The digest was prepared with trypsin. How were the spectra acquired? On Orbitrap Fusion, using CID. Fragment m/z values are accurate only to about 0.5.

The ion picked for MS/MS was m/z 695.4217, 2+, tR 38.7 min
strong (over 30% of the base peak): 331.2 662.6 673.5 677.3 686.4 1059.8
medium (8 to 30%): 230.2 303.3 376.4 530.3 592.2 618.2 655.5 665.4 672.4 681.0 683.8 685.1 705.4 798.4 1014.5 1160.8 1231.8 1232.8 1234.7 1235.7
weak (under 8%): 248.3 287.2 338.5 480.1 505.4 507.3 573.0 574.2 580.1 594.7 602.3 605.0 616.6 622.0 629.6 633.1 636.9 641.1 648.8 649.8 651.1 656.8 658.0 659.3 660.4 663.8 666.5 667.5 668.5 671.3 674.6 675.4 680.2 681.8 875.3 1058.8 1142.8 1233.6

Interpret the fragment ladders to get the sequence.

With m/z 695.4217 and charge 2+, the precursor has a neutral mass of 1388.829 Da.

The y series is read from the C-terminus and starts from water plus a proton (19.018):
y1 376.4: +357.4 = K(+229.16)
y2 505.4: +129.0 = E
y3 592.2: +86.8 = S
y4 705.4: +113.2 = L/I
y? 1059.8: +354.4 = a gap that this step does not resolve
Last y ion to MH+: 330.0 = T with the terminal +229.16

The b ladder begins at 1.007 (a proton) and is read from the N-terminus:
b1 331.2: +330.2 = T with the terminal +229.16
b? 685.1: +353.9 = a gap that this step does not resolve
b? 798.4: +113.3 = L/I
b? 1014.5: +216.1 = a gap (could be D + T, or E + S, in either order)
Mass difference, last b ion to MH+ minus H2O: 357.3 = K(+229.16)

These singly charged ions give only part of the sequence: (+229.16)-T<353.9>LSEK(+229.16). Any L could be I.

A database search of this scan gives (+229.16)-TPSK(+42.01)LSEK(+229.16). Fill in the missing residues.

PSK(+42.01) accounts for the 353.9 gap (calc. 354.190).
Whole peptide: calculated 1388.828 Da, measured 1388.829.

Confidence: confident
Labelled peaks:
303.3: a1
331.2: b1
376.4: y1
505.4: y2
530.3: y7 2+
592.2: y3
685.1: b4
686.4: p-H2O 2+
705.4: y4
798.4: b5
1014.5: b7
1059.8: y7